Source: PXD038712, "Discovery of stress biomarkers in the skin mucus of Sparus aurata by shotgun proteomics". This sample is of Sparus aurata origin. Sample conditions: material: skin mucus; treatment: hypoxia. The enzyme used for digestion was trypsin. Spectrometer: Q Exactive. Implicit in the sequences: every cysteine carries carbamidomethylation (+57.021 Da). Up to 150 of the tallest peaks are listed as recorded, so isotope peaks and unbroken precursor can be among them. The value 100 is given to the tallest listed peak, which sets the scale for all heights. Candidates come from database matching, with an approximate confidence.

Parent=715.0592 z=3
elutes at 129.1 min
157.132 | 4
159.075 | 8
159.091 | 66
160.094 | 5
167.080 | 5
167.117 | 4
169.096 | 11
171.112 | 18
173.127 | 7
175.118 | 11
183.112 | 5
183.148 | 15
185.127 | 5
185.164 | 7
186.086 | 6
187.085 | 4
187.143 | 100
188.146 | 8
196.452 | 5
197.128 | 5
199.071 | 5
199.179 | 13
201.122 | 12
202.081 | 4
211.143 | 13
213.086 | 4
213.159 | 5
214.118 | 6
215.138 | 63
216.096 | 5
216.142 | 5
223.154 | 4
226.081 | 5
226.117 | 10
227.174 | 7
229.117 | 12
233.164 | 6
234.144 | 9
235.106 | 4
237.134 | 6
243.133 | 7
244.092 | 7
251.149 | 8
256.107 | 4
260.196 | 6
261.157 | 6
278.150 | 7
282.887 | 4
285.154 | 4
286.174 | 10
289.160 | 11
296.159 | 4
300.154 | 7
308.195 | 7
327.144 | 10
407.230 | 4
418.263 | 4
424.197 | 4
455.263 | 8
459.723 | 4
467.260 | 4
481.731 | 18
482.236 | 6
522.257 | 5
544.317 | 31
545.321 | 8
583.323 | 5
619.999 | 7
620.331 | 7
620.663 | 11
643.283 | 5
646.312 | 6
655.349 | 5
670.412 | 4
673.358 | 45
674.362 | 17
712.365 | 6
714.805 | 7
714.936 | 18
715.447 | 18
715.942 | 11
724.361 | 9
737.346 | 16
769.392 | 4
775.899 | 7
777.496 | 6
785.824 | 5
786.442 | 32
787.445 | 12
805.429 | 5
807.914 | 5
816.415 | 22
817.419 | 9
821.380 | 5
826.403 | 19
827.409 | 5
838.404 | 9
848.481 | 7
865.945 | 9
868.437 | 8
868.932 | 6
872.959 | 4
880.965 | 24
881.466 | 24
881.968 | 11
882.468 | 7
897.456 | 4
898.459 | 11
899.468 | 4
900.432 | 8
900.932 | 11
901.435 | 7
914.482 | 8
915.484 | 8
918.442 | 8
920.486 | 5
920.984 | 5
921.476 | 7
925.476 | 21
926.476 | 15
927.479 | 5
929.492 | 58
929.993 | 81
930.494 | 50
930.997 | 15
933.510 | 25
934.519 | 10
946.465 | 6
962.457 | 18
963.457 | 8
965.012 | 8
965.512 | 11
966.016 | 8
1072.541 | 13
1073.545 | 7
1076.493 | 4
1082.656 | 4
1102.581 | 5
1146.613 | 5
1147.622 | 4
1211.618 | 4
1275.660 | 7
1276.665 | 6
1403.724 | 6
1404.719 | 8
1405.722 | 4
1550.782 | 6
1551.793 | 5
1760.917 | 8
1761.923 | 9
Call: TLAPPLFQENVFIEGSRPK - 0.99
Modified residues: none; Monoisotopic mass: 2142.1473 Da; Matched intensity: 49%; Cleavages seen: 11 of 18; Measured neutral mass: 2142.156 Da; Order not fixed by the main ion series: T1-L2, P5-L6, N10-V11, G15-K19
Fragment matches: 187.143 (a2), 188.146 (a2 iso1), 197.128 (b2-H2O), 215.138 (b2), 216.142 (b2 iso1), 286.174 (b3), 300.154 (int(IEG)), 308.195 (int(PPL)), 455.263 (int(PPLF)), 467.260 (y8++), 544.317 (y5), 545.321 (y5 iso1), 583.323 (int(PPLFQ)), 619.999 (y16+++), 620.331 (y16+++ iso1), 620.663 (y16+++ iso2), 655.349 (y6-H2O), 673.358 (y6), 674.362 (y6 iso1), 712.365 (int(PPLFQE)), 775.899 (y13++), 786.442 (y7), 787.445 (y7 iso1), 880.965 (y15++), 881.466 (y15++ iso1), 881.968 (y15++ iso2), 882.468 (y15++ iso3), 920.486 (y16-H2O++), 920.984 (y16-H2O++ iso1), 929.492 (y16++), 929.993 (y16++ iso1), 930.494 (y16++ iso2), 930.997 (y16++ iso3), 933.510 (y8), 934.519 (y8 iso1), 965.012 (y17++), 965.512 (y17++ iso1), 966.016 (y17++ iso2), 1146.613 (y10), 1147.622 (y10 iso1), 1275.660 (y11), 1276.665 (y11 iso1), 1403.724 (y12), 1404.719 (y12 iso1), 1405.722 (y12 iso2), 1550.782 (y13), 1551.793 (y13 iso1), 1760.917 (y15), 1761.923 (y15 iso1)